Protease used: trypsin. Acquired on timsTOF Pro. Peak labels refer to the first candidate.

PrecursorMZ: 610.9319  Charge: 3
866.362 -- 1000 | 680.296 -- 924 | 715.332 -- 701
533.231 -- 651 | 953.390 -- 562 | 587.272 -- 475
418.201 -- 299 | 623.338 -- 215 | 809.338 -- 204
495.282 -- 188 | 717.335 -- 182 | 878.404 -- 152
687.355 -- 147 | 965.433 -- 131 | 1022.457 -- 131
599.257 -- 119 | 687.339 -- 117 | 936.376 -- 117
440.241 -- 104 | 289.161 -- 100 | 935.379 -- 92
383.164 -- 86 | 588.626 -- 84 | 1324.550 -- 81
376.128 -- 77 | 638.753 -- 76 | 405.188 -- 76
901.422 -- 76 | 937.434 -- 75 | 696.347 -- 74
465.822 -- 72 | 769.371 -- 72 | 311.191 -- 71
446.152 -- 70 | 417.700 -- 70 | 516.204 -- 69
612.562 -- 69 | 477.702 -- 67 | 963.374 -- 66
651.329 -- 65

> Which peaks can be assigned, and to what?
289.16 (y2) | 418.20 (y3) | 533.23 (y4) | 680.30 (y5) | 809.34 (y6) | 866.36 (y7) | 953.39 (y8) | 440.24 (b3) | 587.27 (b4) | 715.33 (b5) | 878.40 (b6) | 965.43 (b7) | 1022.46 (b8) | 516.20 (y4-NH3) | 935.38 (y8-H2O) | 936.38 (y8-NH3) | 687.34 (a5) | 937.43 (a7)

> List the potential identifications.
RPWM(ox)QYSGEFDENR
ID confidence: almost certain, 99%
Also possible: n/a

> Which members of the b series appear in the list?
b3, b4, b5, b6, b7 and b8.

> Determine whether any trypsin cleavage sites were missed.
There are none.

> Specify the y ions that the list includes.
y2, y3, y4, y5, y6, y7 and y8.

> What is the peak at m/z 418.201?
You are looking at y3 at m/z 418.201, which corresponds to the last 3 residues (ENR), charge 1+.